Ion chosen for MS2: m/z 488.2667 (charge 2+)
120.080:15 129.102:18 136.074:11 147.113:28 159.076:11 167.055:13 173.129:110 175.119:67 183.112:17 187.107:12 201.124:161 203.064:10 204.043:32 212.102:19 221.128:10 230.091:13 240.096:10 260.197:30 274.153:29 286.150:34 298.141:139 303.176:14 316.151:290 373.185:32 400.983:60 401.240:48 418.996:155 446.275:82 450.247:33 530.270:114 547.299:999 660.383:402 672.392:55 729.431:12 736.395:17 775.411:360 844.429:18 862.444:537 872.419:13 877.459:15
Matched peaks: {"120.080": "imm F", "173.129": "a2", "175.119": "y1", "183.112": "b2-H2O", "201.124": "b2", "203.064": "internal-SD", "274.153": "y4^2+", "286.150": "y2-NH3", "298.141": "b3-H2O", "303.176": "y2", "316.151": "b3", "373.185": "internal-PFQ", "450.247": "y3", "530.270": "y4-NH3", "547.299": "y4", "660.383": "y5", "775.411": "y6", "844.429": "y7-H2O", "862.444": "y7"}
Peptide call: ISDIPFQR (confidence 99%)
PTMs: none
Monoisotopic mass: 974.5185 Da
Precursor error: +0.3 ppm
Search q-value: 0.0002
Protein: Uncharacterized protein LOC113500451 (LOC113500712, A0A7E5WB32)
Protein positions: 165-172
Neutral mass: 974.519 Da

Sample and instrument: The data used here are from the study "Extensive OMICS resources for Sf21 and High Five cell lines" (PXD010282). Organisms in this study: Spodoptera frugiperda and Trichoplusia ni. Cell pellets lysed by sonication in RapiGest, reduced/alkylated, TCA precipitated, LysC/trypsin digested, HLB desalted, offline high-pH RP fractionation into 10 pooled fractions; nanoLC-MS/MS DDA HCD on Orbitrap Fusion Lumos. Sample conditions: strain: High Five; material: cells; extract: tryptic peptides, high pH reversed-phase prefractionated; method: MaxQuant Andromeda peak list, HCD FTMS. Enzymatic digestion was performed using trypsin. Processing: isotope clusters collapsed and converted to charge 1; other peaks left as measured.